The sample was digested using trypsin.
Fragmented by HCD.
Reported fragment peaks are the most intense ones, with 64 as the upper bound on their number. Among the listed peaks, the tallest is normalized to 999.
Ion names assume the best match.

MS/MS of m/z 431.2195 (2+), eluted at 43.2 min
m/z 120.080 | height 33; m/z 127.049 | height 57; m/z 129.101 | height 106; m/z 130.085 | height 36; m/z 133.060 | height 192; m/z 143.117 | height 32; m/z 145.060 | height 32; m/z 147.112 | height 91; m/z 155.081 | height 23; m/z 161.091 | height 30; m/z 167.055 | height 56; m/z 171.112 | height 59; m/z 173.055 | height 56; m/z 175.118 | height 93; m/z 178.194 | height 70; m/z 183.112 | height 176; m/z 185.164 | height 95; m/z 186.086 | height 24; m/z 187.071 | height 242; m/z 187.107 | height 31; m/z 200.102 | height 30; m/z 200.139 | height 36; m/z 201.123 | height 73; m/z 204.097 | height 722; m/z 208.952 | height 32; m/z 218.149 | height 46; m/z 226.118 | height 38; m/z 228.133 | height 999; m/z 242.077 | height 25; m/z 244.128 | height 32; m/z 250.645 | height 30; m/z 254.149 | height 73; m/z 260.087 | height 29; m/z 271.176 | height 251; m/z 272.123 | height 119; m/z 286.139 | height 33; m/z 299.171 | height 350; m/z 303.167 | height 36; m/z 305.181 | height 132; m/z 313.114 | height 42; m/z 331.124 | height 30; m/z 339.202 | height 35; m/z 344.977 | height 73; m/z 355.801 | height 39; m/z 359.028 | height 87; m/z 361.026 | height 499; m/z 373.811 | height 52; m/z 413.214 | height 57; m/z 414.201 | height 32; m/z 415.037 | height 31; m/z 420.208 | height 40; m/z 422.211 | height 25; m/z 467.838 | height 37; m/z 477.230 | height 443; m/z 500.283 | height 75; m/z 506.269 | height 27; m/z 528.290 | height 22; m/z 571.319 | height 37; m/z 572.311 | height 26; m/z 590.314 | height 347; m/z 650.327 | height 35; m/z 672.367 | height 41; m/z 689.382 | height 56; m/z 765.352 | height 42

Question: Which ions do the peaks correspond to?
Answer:
y_1 +K	147.112
y_2 +A	218.149
y_3 +S	305.181
y_4 +D	420.208
y_5 +G	477.230
y_6 +I	590.314
y_7 +V	689.382
b_2 +GD	173.055
b_3 +V	272.123
y_1-H2O	129.101
y_1-NH3	130.085
y_2-H2O	200.139
y_2-NH3	201.123
a_2	145.060
a_3	244.128
p-H2O++	422.211
internal GDS-H2O	242.077
internal GDS	260.087
internal IGD	286.139
internal GDSA	331.124

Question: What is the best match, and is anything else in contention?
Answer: GDVIGDSAK - 99%

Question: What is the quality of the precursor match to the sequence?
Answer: Calculated m/z 431.2193 implies an error of +0.6 ppm.